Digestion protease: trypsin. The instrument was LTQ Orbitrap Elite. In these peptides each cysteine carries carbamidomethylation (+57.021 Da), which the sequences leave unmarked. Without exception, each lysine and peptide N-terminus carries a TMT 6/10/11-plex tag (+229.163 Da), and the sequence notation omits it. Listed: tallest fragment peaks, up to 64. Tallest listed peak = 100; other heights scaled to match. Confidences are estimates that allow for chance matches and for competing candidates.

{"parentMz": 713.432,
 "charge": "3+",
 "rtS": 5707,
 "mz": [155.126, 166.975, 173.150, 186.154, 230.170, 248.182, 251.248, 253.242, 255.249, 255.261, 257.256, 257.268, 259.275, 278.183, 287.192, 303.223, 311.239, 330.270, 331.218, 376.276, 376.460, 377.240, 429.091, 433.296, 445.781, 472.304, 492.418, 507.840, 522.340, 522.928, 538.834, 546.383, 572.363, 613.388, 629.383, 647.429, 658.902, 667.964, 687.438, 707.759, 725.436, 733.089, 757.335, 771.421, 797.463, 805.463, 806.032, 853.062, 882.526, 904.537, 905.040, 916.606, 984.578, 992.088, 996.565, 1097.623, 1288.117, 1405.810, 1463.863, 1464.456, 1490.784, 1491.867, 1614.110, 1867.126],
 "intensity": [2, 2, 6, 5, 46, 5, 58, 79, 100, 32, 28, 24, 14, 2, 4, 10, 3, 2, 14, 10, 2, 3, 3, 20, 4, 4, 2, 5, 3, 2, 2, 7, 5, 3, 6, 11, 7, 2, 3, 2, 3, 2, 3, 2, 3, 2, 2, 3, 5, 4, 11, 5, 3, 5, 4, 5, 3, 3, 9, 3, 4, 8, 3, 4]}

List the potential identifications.
TPGKTVTNSFTIGK, probability 99%

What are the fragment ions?
whole tag at 230.170, a1 at 303.223, b1 at 331.218, y1 at 376.276, y2 at 433.296, b5(2+) at 472.304, y3 at 546.383, b7(2+) at 572.363, b8(2+) at 629.383, y4 at 647.429, parent-17(3+) at 707.759, y13(2+) at 904.537, a10 at 1463.863, b10 at 1491.867

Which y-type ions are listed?
y1, y2, y3, y4 and y13.